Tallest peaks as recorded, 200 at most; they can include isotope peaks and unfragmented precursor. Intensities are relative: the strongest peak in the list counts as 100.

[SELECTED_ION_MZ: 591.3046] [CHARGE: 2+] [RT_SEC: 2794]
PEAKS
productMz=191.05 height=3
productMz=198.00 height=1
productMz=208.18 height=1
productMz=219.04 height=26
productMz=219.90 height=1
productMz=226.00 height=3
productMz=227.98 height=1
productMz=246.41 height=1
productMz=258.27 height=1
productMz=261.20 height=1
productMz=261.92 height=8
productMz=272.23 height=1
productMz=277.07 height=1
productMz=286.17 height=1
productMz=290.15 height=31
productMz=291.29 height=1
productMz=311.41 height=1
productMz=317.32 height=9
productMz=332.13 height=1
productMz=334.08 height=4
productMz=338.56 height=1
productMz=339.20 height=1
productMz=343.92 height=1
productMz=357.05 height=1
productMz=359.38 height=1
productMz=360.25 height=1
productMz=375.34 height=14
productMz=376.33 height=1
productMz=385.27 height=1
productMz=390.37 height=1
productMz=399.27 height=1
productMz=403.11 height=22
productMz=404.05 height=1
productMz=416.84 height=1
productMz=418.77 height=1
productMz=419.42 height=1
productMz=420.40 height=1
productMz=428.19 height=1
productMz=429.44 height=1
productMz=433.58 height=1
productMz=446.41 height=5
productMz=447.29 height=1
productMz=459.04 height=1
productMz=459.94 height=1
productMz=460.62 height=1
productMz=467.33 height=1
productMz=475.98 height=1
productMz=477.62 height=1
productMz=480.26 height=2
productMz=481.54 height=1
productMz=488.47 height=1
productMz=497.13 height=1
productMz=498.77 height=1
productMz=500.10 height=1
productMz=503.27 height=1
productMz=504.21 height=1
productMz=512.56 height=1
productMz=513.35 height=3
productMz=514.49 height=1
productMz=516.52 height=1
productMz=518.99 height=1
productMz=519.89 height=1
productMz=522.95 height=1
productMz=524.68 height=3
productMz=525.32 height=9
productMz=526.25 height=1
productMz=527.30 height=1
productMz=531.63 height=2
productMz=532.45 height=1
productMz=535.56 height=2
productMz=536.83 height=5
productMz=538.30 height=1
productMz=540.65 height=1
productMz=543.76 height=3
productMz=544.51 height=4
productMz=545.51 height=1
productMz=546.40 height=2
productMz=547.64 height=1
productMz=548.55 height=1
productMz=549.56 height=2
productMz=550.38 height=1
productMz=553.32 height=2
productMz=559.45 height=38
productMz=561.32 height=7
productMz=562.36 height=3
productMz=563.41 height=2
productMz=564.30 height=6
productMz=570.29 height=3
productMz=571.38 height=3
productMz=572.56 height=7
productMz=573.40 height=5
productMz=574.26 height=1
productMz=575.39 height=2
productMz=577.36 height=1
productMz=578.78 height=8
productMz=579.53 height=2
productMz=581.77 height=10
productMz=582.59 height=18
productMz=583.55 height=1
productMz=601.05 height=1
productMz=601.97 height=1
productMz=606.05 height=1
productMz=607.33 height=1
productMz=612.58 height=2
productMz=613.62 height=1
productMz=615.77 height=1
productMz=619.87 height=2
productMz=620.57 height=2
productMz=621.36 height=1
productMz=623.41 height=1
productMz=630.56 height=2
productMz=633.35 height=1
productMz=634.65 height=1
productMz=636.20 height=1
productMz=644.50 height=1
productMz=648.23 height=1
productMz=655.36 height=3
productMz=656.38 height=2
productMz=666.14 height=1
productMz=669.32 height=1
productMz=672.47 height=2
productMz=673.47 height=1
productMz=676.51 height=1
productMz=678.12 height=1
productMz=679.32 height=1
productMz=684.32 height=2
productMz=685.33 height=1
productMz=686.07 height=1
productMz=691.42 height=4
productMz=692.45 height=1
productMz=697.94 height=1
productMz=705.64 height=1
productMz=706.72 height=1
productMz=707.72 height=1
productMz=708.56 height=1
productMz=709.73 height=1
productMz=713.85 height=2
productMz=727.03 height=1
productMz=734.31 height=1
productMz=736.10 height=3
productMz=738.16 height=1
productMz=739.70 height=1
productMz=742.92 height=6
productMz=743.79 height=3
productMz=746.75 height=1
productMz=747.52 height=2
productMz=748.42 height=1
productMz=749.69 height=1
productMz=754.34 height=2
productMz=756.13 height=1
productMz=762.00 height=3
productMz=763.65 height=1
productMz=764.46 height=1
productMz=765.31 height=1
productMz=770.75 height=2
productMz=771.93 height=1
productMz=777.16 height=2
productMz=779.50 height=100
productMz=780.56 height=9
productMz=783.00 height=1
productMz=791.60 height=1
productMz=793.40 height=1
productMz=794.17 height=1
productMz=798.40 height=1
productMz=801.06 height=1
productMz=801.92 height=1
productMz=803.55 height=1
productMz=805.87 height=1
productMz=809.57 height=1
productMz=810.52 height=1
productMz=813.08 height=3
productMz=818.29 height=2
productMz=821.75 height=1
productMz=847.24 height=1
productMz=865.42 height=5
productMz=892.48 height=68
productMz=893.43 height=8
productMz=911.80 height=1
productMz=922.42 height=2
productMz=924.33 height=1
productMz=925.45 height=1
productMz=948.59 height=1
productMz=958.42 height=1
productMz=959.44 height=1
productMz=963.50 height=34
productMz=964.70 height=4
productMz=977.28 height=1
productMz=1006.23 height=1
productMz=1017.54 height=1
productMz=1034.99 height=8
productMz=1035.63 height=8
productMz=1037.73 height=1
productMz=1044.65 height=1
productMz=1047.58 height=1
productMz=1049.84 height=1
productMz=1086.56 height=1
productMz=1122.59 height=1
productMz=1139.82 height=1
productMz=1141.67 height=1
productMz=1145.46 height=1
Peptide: M[Oxidation]AAIWFEGIK, very strong, 99%
Modifications: oxidation on M1
Chemical formula: C56H84N12O14S
Calculated monoisotopic mass: 1180.5951 Da
Share of listed intensity explained: 55%
Observed mass: 1180.595 Da
Residues the ladder does not order: M1-A2, W5-F6, G8-I9
Peak annotations: 317.32 is y3; 446.41 is y4; 779.50 is y6; 892.48 is y7; 963.50 is y8; 219.04 is b2; 290.15 is b3; 403.11 is b4; 865.42 is b7; 1035.63 is b9; 191.05 is a2; 375.34 is a4; 561.32 is a5; 582.59 is parent-18^2; 404.05 is b4+i; 447.29 is y4+i; 780.56 is y6+i; 893.43 is y7+i; 964.70 is y8+i

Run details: Sample origin: Verticillium longisporum. The sample was digested using trypsin. MS instrument: LTQ Orbitrap Velos | fragmentation: CID. The fragment scans are low resolution (about ±0.5 m/z).